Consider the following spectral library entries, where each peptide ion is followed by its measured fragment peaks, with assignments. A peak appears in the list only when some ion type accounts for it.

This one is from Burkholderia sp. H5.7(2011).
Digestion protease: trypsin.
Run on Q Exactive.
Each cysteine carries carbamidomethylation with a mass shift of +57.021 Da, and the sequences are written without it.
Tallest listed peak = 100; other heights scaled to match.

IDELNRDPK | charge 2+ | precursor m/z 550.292
84.045 3 imm E-H2O
84.081 21 imm K-NH3
86.097 39 imm L/I
87.056 8 imm N
88.040 9 imm D
102.055 4 imm E
129.103 35 y1-H2O
130.087 8 y1-NH3
147.113 19 y1
201.124 7 a2
226.155 15 y2-H2O
229.118 7 b2
244.166 100 y2
358.161 4 b3
742.427 5 y6
856.417 94 b7
871.462 6 y7
986.494 8 y8
Posterior probability: 0.99